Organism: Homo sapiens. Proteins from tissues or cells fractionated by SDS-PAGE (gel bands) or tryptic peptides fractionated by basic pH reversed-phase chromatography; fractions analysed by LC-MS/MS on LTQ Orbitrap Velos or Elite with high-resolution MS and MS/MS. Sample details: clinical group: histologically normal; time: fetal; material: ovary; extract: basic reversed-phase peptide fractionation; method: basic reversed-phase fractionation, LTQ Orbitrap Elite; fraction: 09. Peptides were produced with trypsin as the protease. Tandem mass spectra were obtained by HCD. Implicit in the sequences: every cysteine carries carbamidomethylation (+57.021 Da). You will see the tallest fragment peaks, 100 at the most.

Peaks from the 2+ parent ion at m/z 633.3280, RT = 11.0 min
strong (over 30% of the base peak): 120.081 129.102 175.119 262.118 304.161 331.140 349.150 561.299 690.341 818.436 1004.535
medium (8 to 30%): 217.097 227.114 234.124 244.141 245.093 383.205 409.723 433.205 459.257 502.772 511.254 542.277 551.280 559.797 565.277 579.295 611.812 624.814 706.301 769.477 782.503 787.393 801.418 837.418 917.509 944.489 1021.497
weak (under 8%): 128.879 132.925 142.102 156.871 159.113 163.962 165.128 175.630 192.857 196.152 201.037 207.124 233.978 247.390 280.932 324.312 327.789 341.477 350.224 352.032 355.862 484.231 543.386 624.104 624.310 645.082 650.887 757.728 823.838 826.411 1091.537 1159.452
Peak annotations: {"175.12": "y1 +R", "304.16": "y2 +E", "433.21": "y3 +E", "561.30": "y4 +K", "690.34": "y5 +E", "818.44": "y6 +K", "409.72": "y6 2+", "917.51": "y7 +V", "459.26": "y7 2+", "1004.54": "y8 +S", "502.77": "y8 2+", "559.80": "y9 2+ +N", "262.12": "b2 +FN", "349.15": "b3 +S", "1091.54": "b9", "801.42": "y6-NH3", "551.28": "y9-NH3 2+", "245.09": "b2-NH3", "331.14": "b3-H2O", "944.49": "b8-H2O", "234.12": "a2", "624.81": "precursor-NH3 2+", "120.08": "imm(F)"}
Potential peptides: {"FNSVKEKEER": "high"}
Modified residues: none
Molecular formula: C54H88N16O19
Calculated mass: 1264.6412 Da
Precursor error: +0.2 ppm
Matched intensity: 64%
Cleavages seen: 9 of 9
Source protein: Structural maintenance of chromosomes protein 3 (SMC3, Q9UQE7)
Residues: 351-360
Species: Homo sapiens
Measured neutral mass: 1264.641 Da
Order not fixed by the main ion series: none